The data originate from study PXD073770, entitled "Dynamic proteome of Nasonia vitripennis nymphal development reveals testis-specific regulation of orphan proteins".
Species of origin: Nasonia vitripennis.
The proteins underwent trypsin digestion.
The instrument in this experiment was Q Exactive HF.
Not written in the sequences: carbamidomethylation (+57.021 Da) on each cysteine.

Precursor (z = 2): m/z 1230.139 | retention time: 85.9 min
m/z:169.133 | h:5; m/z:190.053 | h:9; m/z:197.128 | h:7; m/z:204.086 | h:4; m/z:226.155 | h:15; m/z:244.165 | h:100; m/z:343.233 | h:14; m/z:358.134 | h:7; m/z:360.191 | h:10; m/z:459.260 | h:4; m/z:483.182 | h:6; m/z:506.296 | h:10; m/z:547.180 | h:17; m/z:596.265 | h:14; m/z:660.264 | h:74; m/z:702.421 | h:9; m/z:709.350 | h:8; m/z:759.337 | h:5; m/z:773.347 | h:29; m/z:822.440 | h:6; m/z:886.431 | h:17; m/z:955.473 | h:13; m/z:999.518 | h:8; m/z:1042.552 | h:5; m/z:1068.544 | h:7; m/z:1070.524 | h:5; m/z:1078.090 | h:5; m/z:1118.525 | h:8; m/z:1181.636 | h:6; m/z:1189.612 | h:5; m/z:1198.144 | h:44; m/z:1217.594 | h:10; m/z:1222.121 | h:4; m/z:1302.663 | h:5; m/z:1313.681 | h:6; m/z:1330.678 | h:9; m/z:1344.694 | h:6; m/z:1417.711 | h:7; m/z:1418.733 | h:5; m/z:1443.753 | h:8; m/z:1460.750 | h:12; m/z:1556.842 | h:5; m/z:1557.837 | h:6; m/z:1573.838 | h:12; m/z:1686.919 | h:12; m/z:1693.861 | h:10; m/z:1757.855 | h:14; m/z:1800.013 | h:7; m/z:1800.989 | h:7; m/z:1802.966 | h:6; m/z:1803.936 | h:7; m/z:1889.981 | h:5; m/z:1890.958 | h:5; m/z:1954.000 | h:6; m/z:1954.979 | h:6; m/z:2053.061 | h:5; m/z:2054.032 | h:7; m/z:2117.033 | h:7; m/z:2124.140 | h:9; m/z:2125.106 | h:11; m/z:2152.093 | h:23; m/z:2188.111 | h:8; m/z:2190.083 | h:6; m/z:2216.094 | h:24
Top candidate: (+42.01)-M(+15.99)DQNLLLLFDRPNEPVYVPK (0.99)
Formula: C112H175N27O33S
Intensity explained: 70%
Bond coverage: 13 of 19
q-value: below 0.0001
From protein: Tyrosinase copper-binding domain-containing protein (100116823, A0A7M6UVN2)
Position in protein: 1-20
Neutral mass: 2458.263 Da
Order taken from the database: Q3-N4, D10-R11, P12-E14, P15-V16, P19-K20
Assignments:
m/z:169.133 | h:5 | id:int. PV-CO; m/z:190.053 | h:9 | id:b1; m/z:197.128 | h:7 | id:int. PV; m/z:204.086 | h:4 | id:unknown; m/z:226.155 | h:15 | id:y2-H2O; m/z:244.165 | h:100 | id:y2; m/z:343.233 | h:14 | id:y3; m/z:358.134 | h:7 | id:int. DQN; m/z:360.191 | h:10 | id:int. PVY; m/z:459.260 | h:4 | id:int. PVYV; m/z:483.182 | h:6 | id:b4-CH4SO; m/z:506.296 | h:10 | id:y4; m/z:547.180 | h:17 | id:b4; m/z:596.265 | h:14 | id:b5-CH4SO; m/z:660.264 | h:74 | id:b5; m/z:702.421 | h:9 | id:y6; m/z:709.350 | h:8 | id:b6-CH4SO; m/z:759.337 | h:5 | id:unknown; m/z:773.347 | h:29 | id:b6; m/z:822.440 | h:6 | id:unknown; m/z:886.431 | h:17 | id:b7; m/z:955.473 | h:13 | id:unknown; m/z:999.518 | h:8 | id:b8; m/z:1042.552 | h:5 | id:y9; m/z:1068.544 | h:7 | id:unknown; m/z:1070.524 | h:5 | id:unknown; m/z:1078.090 | h:5 | id:y18 2+; m/z:1118.525 | h:8 | id:unknown; m/z:1181.636 | h:6 | id:y10-NH3; m/z:1189.612 | h:5 | id:unknown; m/z:1198.144 | h:44 | id:unknown; m/z:1217.594 | h:10 | id:unknown; m/z:1222.121 | h:4 | id:unknown; m/z:1302.663 | h:5 | id:unknown; m/z:1313.681 | h:6 | id:y11; m/z:1330.678 | h:9 | id:unknown; m/z:1344.694 | h:6 | id:unknown; m/z:1417.711 | h:7 | id:b11; m/z:1418.733 | h:5 | id:unknown; m/z:1443.753 | h:8 | id:unknown; m/z:1460.750 | h:12 | id:y12; m/z:1556.842 | h:5 | id:unknown; m/z:1557.837 | h:6 | id:unknown; m/z:1573.838 | h:12 | id:y13; m/z:1686.919 | h:12 | id:y14; m/z:1693.861 | h:10 | id:b14-CH4SO; m/z:1757.855 | h:14 | id:b14; m/z:1800.013 | h:7 | id:y15; m/z:1800.989 | h:7 | id:unknown; m/z:1802.966 | h:6 | id:unknown; m/z:1803.936 | h:7 | id:unknown; m/z:1889.981 | h:5 | id:b16-CH4SO; m/z:1890.958 | h:5 | id:unknown; m/z:1954.000 | h:6 | id:unknown; m/z:1954.979 | h:6 | id:unknown; m/z:2053.061 | h:5 | id:unknown; m/z:2054.032 | h:7 | id:unknown; m/z:2117.033 | h:7 | id:b17; m/z:2124.140 | h:9 | id:unknown; m/z:2125.106 | h:11 | id:unknown; m/z:2152.093 | h:23 | id:b18-CH4SO; m/z:2188.111 | h:8 | id:a18; m/z:2190.083 | h:6 | id:unknown; m/z:2216.094 | h:24 | id:b18